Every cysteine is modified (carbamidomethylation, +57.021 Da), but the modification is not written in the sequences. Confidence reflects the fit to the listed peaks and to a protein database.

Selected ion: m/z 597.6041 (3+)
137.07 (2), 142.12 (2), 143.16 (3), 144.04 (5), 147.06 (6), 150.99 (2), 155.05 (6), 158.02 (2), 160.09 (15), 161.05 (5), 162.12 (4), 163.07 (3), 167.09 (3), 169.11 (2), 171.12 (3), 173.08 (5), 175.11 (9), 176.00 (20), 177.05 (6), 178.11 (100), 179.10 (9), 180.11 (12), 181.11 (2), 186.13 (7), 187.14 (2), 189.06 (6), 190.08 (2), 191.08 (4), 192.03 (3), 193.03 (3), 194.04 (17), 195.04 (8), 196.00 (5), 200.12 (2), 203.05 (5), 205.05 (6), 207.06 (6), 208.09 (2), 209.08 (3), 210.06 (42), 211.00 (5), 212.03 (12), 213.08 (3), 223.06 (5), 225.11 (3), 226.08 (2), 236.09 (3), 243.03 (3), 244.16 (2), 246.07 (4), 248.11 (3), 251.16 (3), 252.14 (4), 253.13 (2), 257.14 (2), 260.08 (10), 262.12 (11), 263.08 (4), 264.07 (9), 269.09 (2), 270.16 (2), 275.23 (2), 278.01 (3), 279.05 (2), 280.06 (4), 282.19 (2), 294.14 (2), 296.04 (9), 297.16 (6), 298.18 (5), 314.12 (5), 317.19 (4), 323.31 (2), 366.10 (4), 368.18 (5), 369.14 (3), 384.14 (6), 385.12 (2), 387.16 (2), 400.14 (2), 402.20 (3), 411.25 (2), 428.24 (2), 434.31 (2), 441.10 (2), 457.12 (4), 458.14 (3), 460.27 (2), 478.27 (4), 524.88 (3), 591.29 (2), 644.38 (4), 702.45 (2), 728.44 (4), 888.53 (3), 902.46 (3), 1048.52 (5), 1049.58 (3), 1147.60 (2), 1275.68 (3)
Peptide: KMANAGAVCCHLSEDK
Probability correct: 90%
Error: -0.3 ppm | Backbone bonds with an ion: 8 of 15 | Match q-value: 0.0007 | Neutral mass: 1789.790 Da | Order not shown by the fragments: K1-M2, A3-A7, S13-E14
Labelled peaks: 147.06 = y1, 262.12 = y2, 478.27 = y4, 591.29 = y5, 296.04 = y5²⁺, 728.44 = y6, 1048.52 = y8, 524.88 = y8²⁺, 1147.60 = y9, 260.08 = b2, 644.38 = b7, 1049.58 = y8 isotope

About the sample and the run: The digest was prepared with trypsin. Fragmented using HCD. Low-resolution MS/MS; allow 0.5 m/z on fragment masses.